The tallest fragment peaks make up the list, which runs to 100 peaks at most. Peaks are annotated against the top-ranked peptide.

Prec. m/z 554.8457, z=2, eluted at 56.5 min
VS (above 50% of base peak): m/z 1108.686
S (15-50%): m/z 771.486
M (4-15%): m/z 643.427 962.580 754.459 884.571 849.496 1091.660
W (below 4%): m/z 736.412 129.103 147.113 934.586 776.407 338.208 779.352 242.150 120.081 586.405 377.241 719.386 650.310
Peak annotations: 147.113 (y1 +K) | 586.405 (y5) | 643.427 (y6 +G) | 771.486 (y7 +Q) | 884.571 (y8 +I) | 338.208 (b3 +(pyro)-QLI) | 736.412 (b7) | 849.496 (b8 +L) | 962.580 (b9 +I) | 129.103 (y1-H2O) | 754.459 (y7-NH3) | 719.386 (b7-NH3) | 934.586 (a9) | 1108.686 (precursor)
Top candidate: (pyro)-QLIQGGRLIK
Chance of being right: 0.99
Close rivals: none found
Mods: cyclisation to pyroglutamate on the N-terminus
Mass error: +0.4 ppm
Bonds covered: 7 of 9
From protein: Mitochondrial pyruvate carrier 1 (MPC1, Q9Y5U8)
Protein's organism: Homo sapiens
Observed mass: 1107.677 Da

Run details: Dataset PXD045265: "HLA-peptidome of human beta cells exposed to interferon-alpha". Species of origin: Homo sapiens. The sample: strain: ECN90 beta-cell line; material: pancreatic beta cells; treatment: interferon-alpha; fraction: odd HPLC fractions pool. The peptides under study were measured in the absence of a protease digestion step. Instrument for these spectra: Q Exactive HF.